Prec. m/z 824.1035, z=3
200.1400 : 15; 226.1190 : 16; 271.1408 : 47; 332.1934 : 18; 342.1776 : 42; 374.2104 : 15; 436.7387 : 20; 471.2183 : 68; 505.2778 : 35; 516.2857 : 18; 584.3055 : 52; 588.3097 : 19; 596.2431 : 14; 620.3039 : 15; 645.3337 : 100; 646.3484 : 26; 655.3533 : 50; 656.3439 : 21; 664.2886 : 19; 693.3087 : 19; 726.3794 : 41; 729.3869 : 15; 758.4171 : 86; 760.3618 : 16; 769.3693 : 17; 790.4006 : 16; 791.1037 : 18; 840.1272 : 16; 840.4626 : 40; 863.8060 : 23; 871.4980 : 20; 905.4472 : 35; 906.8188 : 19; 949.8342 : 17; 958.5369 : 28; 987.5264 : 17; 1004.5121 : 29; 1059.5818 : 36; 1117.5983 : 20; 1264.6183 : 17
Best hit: (carb)-NIAELAALSQDELTSILGNAANAK
Reliability: good, 90%
Mods: carbamylation on the N-terminus
Monoisotopic mass: 2469.2711 Da
Error: +7.1 ppm
Cleavages seen: 12 of 23
Taxon: Homo sapiens
Precursor neutral mass: 2469.289 Da
Identified fragments: 332.19: y3 | 588.31: y6 | 645.33: y7 | 758.42: y8 | 871.50: y9 | 958.54: y10 | 1059.58: y11 | 271.14: b2 | 342.18: b3 | 471.22: b4 | 584.31: b5 | 726.38: b7 | 200.14: y2-H2O

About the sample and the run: Sample source (organism): Homo sapiens. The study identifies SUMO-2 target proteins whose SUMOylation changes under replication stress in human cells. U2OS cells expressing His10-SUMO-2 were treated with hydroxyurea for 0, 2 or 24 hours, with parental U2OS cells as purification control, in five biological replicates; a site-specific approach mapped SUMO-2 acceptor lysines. Recorded for this sample: strain: U2OS; treatment: untreated; time: 0 h; extract: His10-SUMO-2 conjugate purification (denaturing). Digested with trypsin. Fragmented using HCD.